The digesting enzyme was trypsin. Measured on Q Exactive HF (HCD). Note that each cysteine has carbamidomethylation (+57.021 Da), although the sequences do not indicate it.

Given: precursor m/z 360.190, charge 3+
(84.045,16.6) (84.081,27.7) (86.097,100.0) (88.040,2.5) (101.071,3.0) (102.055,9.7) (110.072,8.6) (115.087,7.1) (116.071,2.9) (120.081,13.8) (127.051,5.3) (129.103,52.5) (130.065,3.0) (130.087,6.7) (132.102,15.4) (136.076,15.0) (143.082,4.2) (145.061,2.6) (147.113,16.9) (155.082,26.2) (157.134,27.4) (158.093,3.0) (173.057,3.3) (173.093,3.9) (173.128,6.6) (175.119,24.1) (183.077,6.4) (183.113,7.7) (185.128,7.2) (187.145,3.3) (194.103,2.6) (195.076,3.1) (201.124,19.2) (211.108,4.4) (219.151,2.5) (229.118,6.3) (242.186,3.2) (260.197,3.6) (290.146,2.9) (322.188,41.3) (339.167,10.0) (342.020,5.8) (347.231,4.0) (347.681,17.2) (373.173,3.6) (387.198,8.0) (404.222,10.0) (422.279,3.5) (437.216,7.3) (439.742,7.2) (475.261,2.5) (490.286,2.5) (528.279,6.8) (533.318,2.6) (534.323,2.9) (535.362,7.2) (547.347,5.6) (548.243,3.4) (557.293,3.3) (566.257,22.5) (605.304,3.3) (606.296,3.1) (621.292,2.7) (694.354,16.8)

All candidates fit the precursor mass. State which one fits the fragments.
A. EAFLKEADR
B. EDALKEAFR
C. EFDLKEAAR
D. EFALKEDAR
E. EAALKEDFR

E, that is, EAALKEDFR. Matched b and y ions per candidate: 4 for A, 4 for B, 2 for C, 2 for D and 9 for E.

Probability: 0.99
Peak identities: 175.119 = y1, 322.188 = y2, 437.216 = y3, 566.257 = y4, 694.354 = y5, 347.681 = y5^2, 404.222 = y6^2, 439.742 = y7^2, 475.261 = y8^2, 158.093 = y1-17, 548.243 = y4-18, 339.167 = y5-17^2, 183.077 = b2-18, 102.055 = a1, 173.093 = a2, 115.087 = int(AA-28), 143.082 = int(AA), 157.134 = int(AL-28), 185.128 = int(AL), 242.186 = int(LK), 373.173 = int(KED), 84.045 = imm E-18, 84.081 = imm K-17, 86.097 = imm L/I, 88.040 = imm D, 120.081 = imm F